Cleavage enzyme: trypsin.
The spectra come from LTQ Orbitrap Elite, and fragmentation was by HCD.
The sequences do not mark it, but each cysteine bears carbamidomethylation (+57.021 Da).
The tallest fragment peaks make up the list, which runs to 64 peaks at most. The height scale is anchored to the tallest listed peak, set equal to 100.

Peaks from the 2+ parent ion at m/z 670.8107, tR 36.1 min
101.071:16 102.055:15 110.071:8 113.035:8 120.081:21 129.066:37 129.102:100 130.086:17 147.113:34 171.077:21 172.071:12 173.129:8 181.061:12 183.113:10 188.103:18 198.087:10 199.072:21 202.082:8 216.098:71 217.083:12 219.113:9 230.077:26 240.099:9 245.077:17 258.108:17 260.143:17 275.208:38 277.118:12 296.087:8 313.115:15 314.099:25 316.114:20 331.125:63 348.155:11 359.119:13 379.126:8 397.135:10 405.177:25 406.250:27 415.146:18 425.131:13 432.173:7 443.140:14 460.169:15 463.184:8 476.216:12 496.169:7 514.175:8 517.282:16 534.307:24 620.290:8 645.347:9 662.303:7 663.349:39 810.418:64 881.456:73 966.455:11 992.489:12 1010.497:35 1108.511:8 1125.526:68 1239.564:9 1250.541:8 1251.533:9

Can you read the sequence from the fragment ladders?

The neutral mass calculated from the precursor m/z 670.8107 and charge 2+ is 1339.607 Da.

y series from the C-terminal end, starting value H2O + H+ (19.018):
y1 147.113: +128.095 = K
y2 275.208: +128.095 = K
y3 406.250: +131.042 = M
y4 534.307: +128.057 = Q
y5 663.349: +129.042 = E
y6 810.418: +147.069 = F
y7 881.456: +71.038 = A
y8 1010.497: +129.041 = E
y9 1125.526: +115.029 = D
y10 1239.564: +114.038 = N
From the last y ion up to MH+: 101.05 = T

Stepping through the b ions from the N-terminus, beginning from a proton (1.007):
b2 216.098: +215.091 = possibly N + T, or Q + S
b3 331.125: +115.027 = D
b4 460.169: +129.044 = E

Peptide matched to the spectrum: TNDEAFEQMKK, computed mass 1339.608 Da.

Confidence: 99%
Ion assignments:
imm Q 101.071
imm E 102.055
imm F 120.081
y1-H2O+ 129.102
y1-NH3+ 130.086
y1+ 147.113
a2+ 188.103
b2-H2O+ 198.087
b2-NH3+ 199.072
int. ND-CO 202.082
b2+ 216.098
int. DE-CO 217.083
int. AF 219.113
int. ND 230.077
int. EQ-H2O 240.099
int. DE 245.077
int. EQ 258.108
int. MK 260.143
y2+ 275.208
int. FE 277.118
b3-H2O+ 313.115
b3-NH3+ 314.099
int. DEA 316.114
b3+ 331.125
int. EAF 348.155
int. NDE 359.119
int. FEQ 405.177
y3+ 406.250
a4+ 432.173
b4-NH3+ 443.140
b4+ 460.169
int. DEAF 463.184
int. AFEQ 476.216
b5-NH3+ 514.175
y4-NH3+ 517.282
y4+ 534.307
y10++ 620.290
prec-NH3++ 662.303
y5+ 663.349
y6+ 810.418
y7+ 881.456
y8-H2O+ 992.489
y8+ 1010.497
y9+ 1125.526
y10+ 1239.564